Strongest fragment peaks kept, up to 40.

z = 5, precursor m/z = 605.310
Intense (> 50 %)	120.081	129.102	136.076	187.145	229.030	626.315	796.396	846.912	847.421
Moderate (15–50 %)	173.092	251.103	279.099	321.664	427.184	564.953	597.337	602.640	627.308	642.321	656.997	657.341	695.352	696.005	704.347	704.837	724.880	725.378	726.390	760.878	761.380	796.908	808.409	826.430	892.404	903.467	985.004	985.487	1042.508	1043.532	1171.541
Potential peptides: {"KAPVDDVTLDYLTALHVAAHC(cam)GHYRVT": 0.90}
Mods: carbamidomethylation on C21
Cleavages seen: 12 of 26
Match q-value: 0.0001
Species: Homo sapiens
Neutral mass: 3021.514 Da
Labelled peaks:
ion	m/z
imm. Y	136.076
internal TA	173.092
internal DY-CO	251.103
internal DY	279.099
internal PVDD	427.184
y15+++	564.953
y16+++	602.640
b6	626.315
y11-NH3++	627.308
y17+++	656.997
y5-H2O	657.341
y18+++	695.352
y12++	704.347
b7	725.378
y13++	760.878
y13++ isotope	761.380
y14++	796.396
b8-H2O	808.409
b8	826.430
y15++	846.912
y15++ isotope	847.421
y7	892.404
y16++	903.467
y17++	985.004
y18++	1042.508
y10	1171.541

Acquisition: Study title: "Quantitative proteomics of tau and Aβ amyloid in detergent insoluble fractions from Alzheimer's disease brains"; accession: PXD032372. The biological material was derived from Homo sapiens. Experimental condition: material: frontal cortex; clinical group: Alzheimer's disease. Proteolysis: Lys-N. Recorded with HCD fragmentation (instrument: Orbitrap Eclipse).